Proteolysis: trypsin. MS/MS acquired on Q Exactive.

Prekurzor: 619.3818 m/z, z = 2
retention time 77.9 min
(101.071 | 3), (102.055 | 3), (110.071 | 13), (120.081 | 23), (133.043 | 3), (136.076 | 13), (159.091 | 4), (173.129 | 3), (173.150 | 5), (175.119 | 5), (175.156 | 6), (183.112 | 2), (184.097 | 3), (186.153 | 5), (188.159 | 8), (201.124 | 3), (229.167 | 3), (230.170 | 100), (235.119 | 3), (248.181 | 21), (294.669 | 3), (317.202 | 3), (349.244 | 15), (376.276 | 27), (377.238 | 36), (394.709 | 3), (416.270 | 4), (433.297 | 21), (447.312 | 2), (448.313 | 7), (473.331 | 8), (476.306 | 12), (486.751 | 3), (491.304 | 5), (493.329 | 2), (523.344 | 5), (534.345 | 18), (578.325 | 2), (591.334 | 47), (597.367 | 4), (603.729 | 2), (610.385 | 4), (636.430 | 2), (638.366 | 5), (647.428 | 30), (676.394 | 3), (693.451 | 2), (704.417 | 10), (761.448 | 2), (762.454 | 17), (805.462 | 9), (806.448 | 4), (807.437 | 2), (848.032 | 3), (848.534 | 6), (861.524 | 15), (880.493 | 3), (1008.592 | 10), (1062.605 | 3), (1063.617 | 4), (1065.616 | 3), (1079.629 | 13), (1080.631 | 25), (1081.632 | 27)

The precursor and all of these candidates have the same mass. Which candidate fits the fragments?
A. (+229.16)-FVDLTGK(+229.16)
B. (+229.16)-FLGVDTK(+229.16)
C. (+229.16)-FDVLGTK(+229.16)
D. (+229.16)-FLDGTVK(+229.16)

Option A: (+229.16)-FVDLTGK(+229.16).

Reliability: high, 99%
Peak identities: 120.081 is imm. F | 230.170 is whole tag | 349.244 is a1+ | 376.276 is y1+ | 377.238 is b1+ | 416.270 is y2-NH3+ | 433.297 is y2+ | 448.313 is a2+ | 476.306 is b2+ | 534.345 is y3+ | 591.334 is b3+ | 647.428 is y4+ | 704.417 is b4+ | 762.454 is y5+ | 805.462 is b5+ | 861.524 is y6+